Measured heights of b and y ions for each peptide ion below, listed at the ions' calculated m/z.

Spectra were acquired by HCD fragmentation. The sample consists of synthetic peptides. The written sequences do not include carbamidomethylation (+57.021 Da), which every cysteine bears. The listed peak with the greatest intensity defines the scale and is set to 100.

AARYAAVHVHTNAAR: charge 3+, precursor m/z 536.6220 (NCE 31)
143.08 | 2 b2 / 175.12 | 17 y1 / 335.17 | 44 y6++
384.71 | 24 y7++ / 420.73 | 97 b8++ / 431.24 | 13 y4
453.24 | 21 y8++ / 470.26 | 26 b9++ / 502.77 | 3 y9++
532.28 | 57 y5 / 533.28 | 11 b5 / 538.29 | 3 y10++
538.79 | 18 b10++ / 573.81 | 4 y11++ / 589.31 | 3 b11++
604.32 | 12 b6 / 646.34 | 7 b12++ / 655.34 | 6 y12++
669.34 | 100 y6 / 681.85 | 6 b13++ / 703.39 | 65 b7
717.37 | 12 b14++ / 768.41 | 31 y7 / 840.45 | 28 b8
905.47 | 6 y8 / 939.52 | 21 b9

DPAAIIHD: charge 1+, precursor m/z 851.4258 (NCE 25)
271.10 | 41 y2 / 284.12 | 4 b3 / 355.16 | 26 b4
384.19 | 42 y3 / 468.25 | 56 b5 / 497.27 | 10 y4
568.31 | 9 y5 / 581.33 | 49 b6 / 639.35 | 6 y6
718.39 | 36 b7 / 736.40 | 100 y7

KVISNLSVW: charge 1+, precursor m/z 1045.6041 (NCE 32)
205.10 | 32 y1 / 228.17 | 6 b2 / 341.25 | 33 b3
391.20 | 8 y3 / 542.33 | 35 b5 / 655.41 | 80 b6
742.45 | 65 b7 / 841.51 | 100 b8

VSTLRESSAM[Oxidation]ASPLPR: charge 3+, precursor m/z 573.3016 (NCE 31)
175.12 | 3 y1 / 187.11 | 10 b2 / 241.66 | 11 y4++
272.17 | 12 y2 / 285.17 | 4 y5++ / 385.26 | 4 y3
394.21 | 4 y7++ / 466.25 | 4 b9++ / 482.31 | 100 y4
516.76 | 2 y10++ / 539.76 | 8 b10++ / 557.34 | 2 b5
569.34 | 37 y5 / 575.28 | 2 b11++ / 618.80 | 2 b12++
640.38 | 46 y6 / 659.33 | 5 y12++ / 686.38 | 3 b6
715.87 | 7 y13++ / 766.40 | 27 y14++ / 773.42 | 5 b7
787.41 | 9 y7 / 809.91 | 37 y15++ / 860.45 | 10 b8
931.48 | 31 b9 / 1032.51 | 2 y10 / 1078.52 | 5 b10
1149.56 | 2 b11 / 1236.59 | 2 b12

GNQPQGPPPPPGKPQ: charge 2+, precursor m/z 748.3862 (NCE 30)
147.08 | 7 y1 / 172.07 | 8 b2 / 244.13 | 68 y2
300.13 | 17 b3 / 397.18 | 4 b4 / 457.76 | 12 y9++
486.27 | 4 y10++ / 525.24 | 7 b5 / 526.30 | 15 y5
582.26 | 15 b6 / 598.82 | 100 y12++ / 623.35 | 23 y6
662.85 | 5 y13++ / 679.32 | 7 b7 / 720.40 | 35 y7
817.46 | 33 y8 / 873.42 | 7 b9 / 914.51 | 39 y9
971.53 | 39 y10 / 1099.59 | 3 y11 / 1124.55 | 3 b12
1196.64 | 32 y12 / 1252.64 | 7 b13

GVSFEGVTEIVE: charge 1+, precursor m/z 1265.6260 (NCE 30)
157.10 | 22 b2 / 244.13 | 24 b3 / 520.24 | 100 b5
577.26 | 87 b6 / 676.33 | 92 b7 / 906.42 | 68 b9
1019.50 | 44 b10

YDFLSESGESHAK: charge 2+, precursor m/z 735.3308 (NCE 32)
147.11 | 4 y1 / 218.15 | 6 y2 / 279.10 | 62 b2
355.21 | 9 y3 / 358.17 | 1 y7++ / 426.17 | 43 b3
442.24 | 13 y4 / 466.21 | 3 y9++ / 522.75 | 3 y10++
539.25 | 3 b4 / 571.28 | 3 y5 / 596.29 | 5 y11++
626.28 | 2 b5 / 628.30 | 15 y6 / 653.80 | 3 y12++
715.34 | 32 y7 / 844.38 | 21 y8 / 931.41 | 100 y9
1044.50 | 30 y10 / 1191.56 | 10 y11 / 1306.59 | 5 y12

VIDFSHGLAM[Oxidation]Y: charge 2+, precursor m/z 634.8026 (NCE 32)
182.08 | 61 y1 / 213.16 | 64 b2 / 328.19 | 38 b3
329.12 | 47 y2 / 354.16 | 2 y6++ / 400.15 | 14 y3
435.23 | 3 b8++ / 470.75 | 6 b9++ / 570.26 | 9 y5
699.35 | 10 b6 / 707.32 | 22 y6 / 794.35 | 20 y7
869.45 | 44 b8 / 940.49 | 66 b9 / 1056.45 | 100 y9
1087.52 | 18 b10 / 1169.53 | 15 y10

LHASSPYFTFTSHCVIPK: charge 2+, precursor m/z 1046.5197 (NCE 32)
147.11 | 4 y1 / 244.17 | 40 y2 / 251.15 | 100 b2
322.19 | 53 b3 / 357.25 | 8 y3 / 409.22 | 11 b4
456.32 | 2 y4 / 496.25 | 15 b5 / 616.35 | 5 y5
738.85 | 2 b13++ / 753.41 | 4 y6 / 756.37 | 4 b7
798.90 | 2 y13++ / 818.86 | 12 b14++ / 840.44 | 5 y7
868.40 | 16 b15++ / 903.44 | 5 b8 / 921.45 | 2 y16++
924.94 | 7 b16++ / 941.49 | 5 y8 / 989.98 | 5 y17++
1004.48 | 2 b9 / 1088.56 | 5 y9 / 1151.55 | 2 b10
1189.60 | 6 y10 / 1252.60 | 1 b11 / 1336.67 | 5 y11
1339.63 | 1 b12 / 1476.69 | 2 b13 / 1499.74 | 3 y12
1596.79 | 20 y13 / 1636.72 | 2 b14 / 1683.82 | 4 y14
1735.79 | 4 b15 / 1770.85 | 5 y15 / 1841.89 | 7 y16
1848.87 | 4 b16

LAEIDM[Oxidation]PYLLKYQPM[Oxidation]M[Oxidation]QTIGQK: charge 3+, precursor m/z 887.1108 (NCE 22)
185.13 | 27 b2 / 314.17 | 55 b3 / 427.26 | 18 b4
533.26 | 36 y9++ / 542.28 | 18 b5 / 689.32 | 27 b6
742.87 | 18 y12++ / 797.91 | 18 b13++ / 799.41 | 18 y13++
855.95 | 9 y14++ / 986.01 | 100 y16++ / 1059.53 | 36 y17++
1065.51 | 36 y9 / 1117.04 | 73 y18++ / 1173.58 | 27 y19++
1238.10 | 18 y20++

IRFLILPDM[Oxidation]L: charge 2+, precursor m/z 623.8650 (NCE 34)
132.10 | 2 y1 / 270.19 | 6 b2 / 279.14 | 19 y2
394.16 | 7 y3 / 491.22 | 49 y4 / 530.34 | 11 b4
604.30 | 11 y5 / 643.43 | 45 b5 / 756.51 | 100 b6
968.59 | 38 b8 / 1115.63 | 4 b9

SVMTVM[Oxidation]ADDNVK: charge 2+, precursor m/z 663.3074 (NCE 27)
147.11 | 9 y1 / 187.11 | 57 b2 / 246.18 | 2 y2
318.15 | 20 b3 / 360.22 | 6 y3 / 404.68 | 7 y7++
419.20 | 20 b4 / 454.21 | 19 y8++ / 475.25 | 10 y4
504.74 | 15 y9++ / 518.26 | 4 b5 / 570.26 | 86 y10++
590.28 | 16 y5 / 619.79 | 2 y11++ / 661.32 | 38 y6
808.35 | 100 y7 / 907.42 | 60 y8 / 1008.47 | 76 y9
1139.51 | 54 y10